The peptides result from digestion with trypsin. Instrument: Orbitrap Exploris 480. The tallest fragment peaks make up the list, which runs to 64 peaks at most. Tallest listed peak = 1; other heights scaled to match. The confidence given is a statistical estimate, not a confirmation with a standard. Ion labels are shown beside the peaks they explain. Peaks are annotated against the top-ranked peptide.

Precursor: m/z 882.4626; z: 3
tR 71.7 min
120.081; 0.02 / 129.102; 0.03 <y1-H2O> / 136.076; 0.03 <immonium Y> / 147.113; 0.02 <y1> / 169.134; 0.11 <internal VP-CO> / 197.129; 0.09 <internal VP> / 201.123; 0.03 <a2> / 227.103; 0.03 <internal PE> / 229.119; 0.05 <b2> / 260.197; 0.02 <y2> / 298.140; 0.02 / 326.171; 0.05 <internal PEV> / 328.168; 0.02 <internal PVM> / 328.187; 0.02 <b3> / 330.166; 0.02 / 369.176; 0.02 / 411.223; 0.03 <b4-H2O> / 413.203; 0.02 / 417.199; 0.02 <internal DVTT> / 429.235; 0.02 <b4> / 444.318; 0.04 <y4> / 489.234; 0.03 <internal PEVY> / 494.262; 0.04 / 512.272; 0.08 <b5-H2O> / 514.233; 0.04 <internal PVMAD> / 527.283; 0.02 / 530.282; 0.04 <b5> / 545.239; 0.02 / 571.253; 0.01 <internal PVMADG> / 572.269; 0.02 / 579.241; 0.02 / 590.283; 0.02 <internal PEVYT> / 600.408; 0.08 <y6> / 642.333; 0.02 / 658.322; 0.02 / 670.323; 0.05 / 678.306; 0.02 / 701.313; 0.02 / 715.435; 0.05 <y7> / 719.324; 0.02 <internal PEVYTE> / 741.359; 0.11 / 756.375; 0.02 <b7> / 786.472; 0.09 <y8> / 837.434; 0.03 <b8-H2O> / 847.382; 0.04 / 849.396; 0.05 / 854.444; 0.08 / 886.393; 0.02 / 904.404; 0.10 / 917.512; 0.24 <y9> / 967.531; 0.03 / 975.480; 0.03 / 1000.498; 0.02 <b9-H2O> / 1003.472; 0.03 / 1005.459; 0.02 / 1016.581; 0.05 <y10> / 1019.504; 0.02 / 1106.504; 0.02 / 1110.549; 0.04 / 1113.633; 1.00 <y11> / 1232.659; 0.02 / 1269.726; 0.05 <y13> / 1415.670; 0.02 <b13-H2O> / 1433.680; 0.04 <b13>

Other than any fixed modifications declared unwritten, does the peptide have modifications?
Modifications to report: none.

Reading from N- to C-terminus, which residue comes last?
Lysine, i.e. K.

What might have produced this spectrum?
LDVTTPEVYTEQGVPVMADGVAIIK
Reliability: very high, 99%
Runners-up: none close

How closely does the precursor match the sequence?
From the calculated m/z, 882.4629, an error of -0.4 ppm follows.